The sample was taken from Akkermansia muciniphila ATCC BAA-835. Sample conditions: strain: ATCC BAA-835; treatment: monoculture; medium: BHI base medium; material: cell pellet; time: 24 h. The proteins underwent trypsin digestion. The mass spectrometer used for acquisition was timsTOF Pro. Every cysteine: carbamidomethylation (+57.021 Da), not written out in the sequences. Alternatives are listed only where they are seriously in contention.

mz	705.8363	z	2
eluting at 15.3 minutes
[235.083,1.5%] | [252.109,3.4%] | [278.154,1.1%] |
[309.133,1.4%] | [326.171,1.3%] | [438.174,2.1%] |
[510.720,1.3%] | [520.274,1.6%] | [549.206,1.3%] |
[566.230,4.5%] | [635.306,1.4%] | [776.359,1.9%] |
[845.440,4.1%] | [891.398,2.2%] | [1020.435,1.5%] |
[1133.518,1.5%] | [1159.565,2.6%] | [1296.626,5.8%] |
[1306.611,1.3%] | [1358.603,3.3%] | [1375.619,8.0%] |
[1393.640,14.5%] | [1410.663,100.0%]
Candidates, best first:
1) NHGEQPLDELMK	0.99
Mods: none | Elemental formula: C59H95N17O21S | Monoisotopic mass: 1409.6609 Da | Error: -2.0 ppm | Explained intensity: 84% | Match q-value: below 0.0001 | Protein match: XRE family transcriptional regulator (Amuc_0572, B2UPD2) | Residues: 11-22 | Species: Akkermansia muciniphila | Measured neutral mass: 1409.658 Da
Explained peaks:
  278.15 y_2+
  520.27 y_4+
  635.31 y_5+
  845.44 y_7+
  1159.57 y_10+
  1296.63 y_11+
  252.11 b_2+
  309.13 b_3+
  438.17 b_4+
  566.23 b_5+
  776.36 b_7+
  891.40 b_8+
  1020.44 b_9+
  510.72 b_9++
  1133.52 b_10+
  235.08 b_2-NH3+
  549.21 b_5-NH3+
  1410.66 p+
  326.17 int PLD